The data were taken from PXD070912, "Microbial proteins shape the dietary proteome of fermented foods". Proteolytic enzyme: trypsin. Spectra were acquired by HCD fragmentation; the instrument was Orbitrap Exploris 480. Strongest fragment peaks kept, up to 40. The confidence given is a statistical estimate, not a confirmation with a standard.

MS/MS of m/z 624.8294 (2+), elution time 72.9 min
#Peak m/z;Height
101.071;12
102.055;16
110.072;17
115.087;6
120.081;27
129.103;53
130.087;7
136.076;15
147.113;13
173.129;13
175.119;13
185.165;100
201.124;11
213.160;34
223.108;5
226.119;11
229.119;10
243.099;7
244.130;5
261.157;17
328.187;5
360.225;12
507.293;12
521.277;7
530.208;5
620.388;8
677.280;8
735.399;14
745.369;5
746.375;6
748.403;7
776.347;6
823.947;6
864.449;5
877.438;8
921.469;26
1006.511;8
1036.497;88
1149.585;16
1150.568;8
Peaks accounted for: 147.113 = y1, 261.157 = y2, 360.225 = y3, 507.293 = y4, 735.399 = y6, 864.449 = y7, 921.469 = y8, 1036.497 = y9, 1149.585 = y10, 213.160 = b2, 328.187 = b3, 129.103 = y1-H2O, 130.087 = y1-NH3, 244.130 = y2-NH3, 185.165 = a2, 201.124 = internal LD-CO, 229.119 = internal LD, 102.055 = E immonium, 120.081 = F immonium
Interpretation: VLDGEDLFVNK (confidence 0.99)
Modified residues: none | Theoretical neutral mass: 1247.6398 Da | Explained intensity: 72% | Cleavages seen: 9 of 10 | Observed mass: 1247.644 Da | Residues whose order the peaks leave open: D6-L7